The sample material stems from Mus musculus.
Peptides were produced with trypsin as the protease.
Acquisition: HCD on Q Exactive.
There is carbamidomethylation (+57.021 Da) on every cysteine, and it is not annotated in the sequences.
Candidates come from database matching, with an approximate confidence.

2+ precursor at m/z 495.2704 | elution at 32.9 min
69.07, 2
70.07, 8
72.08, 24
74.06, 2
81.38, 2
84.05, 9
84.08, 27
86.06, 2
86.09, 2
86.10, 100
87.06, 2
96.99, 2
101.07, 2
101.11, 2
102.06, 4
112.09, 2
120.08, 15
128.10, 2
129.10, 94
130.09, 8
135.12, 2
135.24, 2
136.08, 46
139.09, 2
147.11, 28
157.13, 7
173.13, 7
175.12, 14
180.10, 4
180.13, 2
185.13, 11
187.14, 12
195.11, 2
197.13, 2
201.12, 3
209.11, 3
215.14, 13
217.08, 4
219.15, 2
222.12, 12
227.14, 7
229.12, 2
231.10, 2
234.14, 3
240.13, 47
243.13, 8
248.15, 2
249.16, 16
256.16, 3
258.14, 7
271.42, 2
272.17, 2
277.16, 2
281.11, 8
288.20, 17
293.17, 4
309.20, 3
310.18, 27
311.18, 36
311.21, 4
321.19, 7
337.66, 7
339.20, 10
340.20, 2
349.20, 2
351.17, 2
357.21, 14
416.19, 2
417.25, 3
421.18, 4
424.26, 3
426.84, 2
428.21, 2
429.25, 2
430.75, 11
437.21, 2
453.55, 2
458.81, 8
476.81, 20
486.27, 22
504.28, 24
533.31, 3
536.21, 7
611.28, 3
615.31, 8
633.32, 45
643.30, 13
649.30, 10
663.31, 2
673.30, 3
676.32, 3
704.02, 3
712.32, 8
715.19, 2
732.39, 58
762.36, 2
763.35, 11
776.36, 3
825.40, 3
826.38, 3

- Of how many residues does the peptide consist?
  It has 8 residues.

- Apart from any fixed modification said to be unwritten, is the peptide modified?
  Negative.

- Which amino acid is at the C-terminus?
  Arginine, i.e. R.

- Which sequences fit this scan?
  #1 EKVESELR - probable

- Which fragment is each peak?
  immonium V: 72.08
immonium E-H2O: 84.05
immonium K-NH3: 84.08
immonium L/I: 86.10
immonium K: 101.11
a1: 102.06
immonium R-NH3: 112.09
y1: 175.12
b2-H2O: 240.13
b2: 258.14
y2: 288.20
b3-H2O: 339.20
b3: 357.21
y3: 417.25
y7(2+): 430.75
prec-H2O(2+): 486.27
y4: 504.28
y5-H2O: 615.31
y5: 633.32
y6: 732.39

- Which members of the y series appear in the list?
  y1, y2, y3, y4, y5, y6 and y7.

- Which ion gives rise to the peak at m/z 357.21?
  m/z 357.21 is due to b3, that is, the first 3 residues (EKV), charge 1+.

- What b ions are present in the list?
  b2 and b3.

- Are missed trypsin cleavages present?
  Missed after K2; count 1.